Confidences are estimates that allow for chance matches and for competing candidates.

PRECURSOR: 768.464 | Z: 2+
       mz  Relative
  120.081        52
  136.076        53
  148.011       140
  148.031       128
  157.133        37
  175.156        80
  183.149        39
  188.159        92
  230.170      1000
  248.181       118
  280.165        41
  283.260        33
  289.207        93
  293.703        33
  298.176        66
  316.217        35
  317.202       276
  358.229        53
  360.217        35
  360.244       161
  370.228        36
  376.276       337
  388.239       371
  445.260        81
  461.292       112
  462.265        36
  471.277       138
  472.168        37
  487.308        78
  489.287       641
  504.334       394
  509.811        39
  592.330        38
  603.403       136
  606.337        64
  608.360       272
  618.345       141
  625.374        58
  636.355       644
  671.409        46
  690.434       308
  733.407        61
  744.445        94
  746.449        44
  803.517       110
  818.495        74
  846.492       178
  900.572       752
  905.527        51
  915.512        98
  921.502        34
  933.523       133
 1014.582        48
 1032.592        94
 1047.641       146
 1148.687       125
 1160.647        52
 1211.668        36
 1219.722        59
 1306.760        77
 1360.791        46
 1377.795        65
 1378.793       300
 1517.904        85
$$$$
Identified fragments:
- 376.276: y1
- 504.334: y2
- 603.403: y3
- 690.434: y4
- 803.517: y5
- 900.572: y6
- 1047.641: y7
- 1148.687: y8
- 1219.722: y9
- 317.202: b1
- 388.239: b2
- 489.287: b3
- 636.355: b4
- 733.407: b5
- 846.492: b6
- 933.523: b7
- 1032.592: b8
- 1160.647: b9
- 487.308: y2-NH3
- 370.228: b2-H2O
- 471.277: b3-H2O
- 618.345: b4-H2O
- 915.512: b7-H2O
- 1014.582: b8-H2O
- 289.207: a1
- 360.244: a2
- 461.292: a3
- 608.360: a4
- 818.495: a6
- 905.527: a7
- 280.165: int PLS-H2O
- 298.176: int PLS
- 120.081: F immonium
- 230.170: tag ion
Assignment: [+229.1629]-SATFPLSVQK[+229.1629]
Conf.: secure, 99%
Modifications: a TMT 6/10/11-plex tag on the N-terminus and a TMT 6/10/11-plex tag on K10
Molecular formula: C65[13C]8H120N14[15N]2O19
Matched intensity: 78%
Cleavages seen: 9 of 9
Source protein: Probable ATP-dependent RNA helicase DDX6 (Ddx6, P54823)
Taxon: Mus musculus
Precursor neutral mass: 1534.913 Da
Specificity: one end was not made by the enzyme
Residues whose order the peaks leave open: none

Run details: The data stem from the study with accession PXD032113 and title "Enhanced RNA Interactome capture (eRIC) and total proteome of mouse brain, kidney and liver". Derived from Mus musculus. Sample conditions: strain: C57BL/6J; genotype: wild type. Protein digestion was performed with trypsin. Run on Orbitrap Fusion Lumos.